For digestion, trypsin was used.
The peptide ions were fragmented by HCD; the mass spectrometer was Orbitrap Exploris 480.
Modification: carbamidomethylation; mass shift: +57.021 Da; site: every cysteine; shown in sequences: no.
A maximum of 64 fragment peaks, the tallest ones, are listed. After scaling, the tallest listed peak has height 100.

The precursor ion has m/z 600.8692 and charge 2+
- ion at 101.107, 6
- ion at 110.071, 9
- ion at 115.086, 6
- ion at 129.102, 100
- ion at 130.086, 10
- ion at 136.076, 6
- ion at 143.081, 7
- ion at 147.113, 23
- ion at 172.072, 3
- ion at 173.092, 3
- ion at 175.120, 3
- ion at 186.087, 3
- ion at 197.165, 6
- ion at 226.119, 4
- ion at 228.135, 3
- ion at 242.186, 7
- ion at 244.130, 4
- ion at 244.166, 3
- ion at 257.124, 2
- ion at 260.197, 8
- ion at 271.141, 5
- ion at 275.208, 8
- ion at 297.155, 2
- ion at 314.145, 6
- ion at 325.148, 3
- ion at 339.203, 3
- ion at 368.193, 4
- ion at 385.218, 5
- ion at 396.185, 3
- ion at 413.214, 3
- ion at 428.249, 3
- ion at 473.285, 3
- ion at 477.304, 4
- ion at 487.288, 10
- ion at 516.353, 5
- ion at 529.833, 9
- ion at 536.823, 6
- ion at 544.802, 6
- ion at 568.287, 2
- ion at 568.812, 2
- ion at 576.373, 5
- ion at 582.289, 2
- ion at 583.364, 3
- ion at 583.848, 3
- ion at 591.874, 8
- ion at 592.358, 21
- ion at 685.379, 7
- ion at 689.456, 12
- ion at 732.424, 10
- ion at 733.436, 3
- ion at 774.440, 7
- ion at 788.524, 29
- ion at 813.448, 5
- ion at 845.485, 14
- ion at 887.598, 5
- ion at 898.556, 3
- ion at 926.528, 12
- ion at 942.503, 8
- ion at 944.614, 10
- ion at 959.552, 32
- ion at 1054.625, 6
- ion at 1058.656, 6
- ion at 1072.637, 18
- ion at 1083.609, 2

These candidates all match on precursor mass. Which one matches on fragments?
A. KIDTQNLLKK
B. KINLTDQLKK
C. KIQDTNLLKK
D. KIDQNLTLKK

KINLTDQLKK, option B.

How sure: 95%
Assigned peaks:
| m/z | ion |
|---|---|
| 129.102 | y1-H2O |
| 959.552 | y8 |
| 147.113 | y1 |
| 592.358 | p-NH3²⁺ |
| 1072.637 | y9 |
| 926.528 | b8 |
| 130.086 | y1-NH3 |
| 732.424 | y6 |
| 275.208 | y2 |
| 242.186 | b2 |
| 1054.625 | b9 |
| 536.823 | y9²⁺ |
| 101.107 | a1 |
| 813.448 | b7 |
| 516.353 | y4 |
| 339.203 | b3-NH3 |
Likely co-fragmented peptide: AANGVVLVTTKK [z=2] - b2 143.081, b3 257.124, b4 314.145, b5 413.214, y4 477.304, y5 576.373, y6 689.456, y7 788.524, y8 887.598, y9 944.614, y10 1058.656